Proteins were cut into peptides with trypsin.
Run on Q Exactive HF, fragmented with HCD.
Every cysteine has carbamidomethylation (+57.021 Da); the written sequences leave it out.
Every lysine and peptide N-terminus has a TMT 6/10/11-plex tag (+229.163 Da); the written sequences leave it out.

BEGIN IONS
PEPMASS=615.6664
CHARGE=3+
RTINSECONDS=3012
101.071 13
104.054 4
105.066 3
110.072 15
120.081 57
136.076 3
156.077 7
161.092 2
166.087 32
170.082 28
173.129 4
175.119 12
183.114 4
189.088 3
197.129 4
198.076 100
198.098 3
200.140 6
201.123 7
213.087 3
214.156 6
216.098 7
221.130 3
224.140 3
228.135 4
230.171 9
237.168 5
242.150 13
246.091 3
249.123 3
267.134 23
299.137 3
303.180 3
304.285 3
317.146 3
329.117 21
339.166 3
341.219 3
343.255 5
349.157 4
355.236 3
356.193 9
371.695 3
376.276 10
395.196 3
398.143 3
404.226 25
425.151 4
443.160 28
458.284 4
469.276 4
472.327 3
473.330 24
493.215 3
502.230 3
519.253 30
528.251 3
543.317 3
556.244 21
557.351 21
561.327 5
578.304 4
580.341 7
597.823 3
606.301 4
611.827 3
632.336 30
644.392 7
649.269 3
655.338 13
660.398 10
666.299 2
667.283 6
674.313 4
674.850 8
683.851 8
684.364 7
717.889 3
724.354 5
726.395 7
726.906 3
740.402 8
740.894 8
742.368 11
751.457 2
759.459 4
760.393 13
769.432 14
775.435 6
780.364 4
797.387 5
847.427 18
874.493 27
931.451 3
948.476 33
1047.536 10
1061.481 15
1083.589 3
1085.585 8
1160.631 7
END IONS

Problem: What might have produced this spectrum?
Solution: IMSVVDPNHSGLVTF, confident

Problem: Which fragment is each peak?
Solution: 104.054 = imm(M), 110.072 = imm(H), 120.081 = imm(F), 166.087 = y1, 230.171 = tag ion, 249.123 = y2-H2O, 267.134 = y2, 343.255 = b1, 371.695 = y7-H2O^2, 493.215 = internal-PNHSG, 543.317 = b3-H2O, 561.327 = b3, 606.301 = internal-PNHSGL, 611.827 = b9^2, 655.338 = b10^2, 660.398 = b4, 674.850 = b11-H2O^2, 683.851 = b11^2, 740.402 = b12^2, 759.459 = b5, 760.393 = y7, 874.493 = b6, 1085.585 = b8

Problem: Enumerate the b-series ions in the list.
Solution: b1, b3, b4, b5, b6, b8, b9, b10, b11 and b12.

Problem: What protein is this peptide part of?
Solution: Alpha-actinin-4 (Actn4, Q9QXQ0), residues 814 to 828; number of other genes with the same peptide: 3.